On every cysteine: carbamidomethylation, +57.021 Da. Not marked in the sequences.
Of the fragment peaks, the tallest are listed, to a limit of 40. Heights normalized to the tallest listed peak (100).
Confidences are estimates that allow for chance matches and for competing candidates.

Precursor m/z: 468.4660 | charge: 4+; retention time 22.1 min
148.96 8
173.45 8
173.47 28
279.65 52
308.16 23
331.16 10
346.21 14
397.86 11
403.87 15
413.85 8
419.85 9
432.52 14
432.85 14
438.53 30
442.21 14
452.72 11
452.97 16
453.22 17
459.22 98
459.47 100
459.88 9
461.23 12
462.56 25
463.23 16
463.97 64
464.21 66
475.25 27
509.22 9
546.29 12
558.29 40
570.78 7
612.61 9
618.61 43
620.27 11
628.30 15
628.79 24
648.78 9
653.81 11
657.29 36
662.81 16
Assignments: 346.21 is y(4)+ | 461.23 is y(5)+ | 558.29 is y(6)+ | 279.65 is y(6)++ | 308.16 is y(7)++ | 570.78 is y(12)++ | 628.30 is y(13)++ | 657.29 is b(12)++ | 438.53 is b(12)+++ | 509.22 is b(14)+++ | 620.27 is b(11)-NH3++ | 648.78 is b(12)-NH3++ | 463.97 is p-H2O++++ | 464.21 is p-NH3++++
Putative peptide: QRSDEDNKPDAGPDAAGK [good, 90%]
Elemental formula: C74H119N25O32
Precursor mass error: -5.6 ppm
Backbone bonds with an ion: 6 of 17
Protein match: A-kinase anchor protein 12 (Akap12, Q9WTQ5)
Protein positions: 1467-1484
Protein's organism: Mus musculus
Order not fixed by the main ion series: Q1-E5, N7-A11, A15-K18

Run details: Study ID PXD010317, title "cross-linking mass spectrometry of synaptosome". Taxon: Mus musculus. Recorded for this sample: run type: fraction series; strain: C57BL/6; material: hippocampus; extract: synaptosome fraction; treatment: DSSO cross-linking; fraction: SCX fraction 17. Enzyme used for proteolysis: trypsin. Spectra were acquired by CID fragmentation; the instrument was LTQ Orbitrap Elite.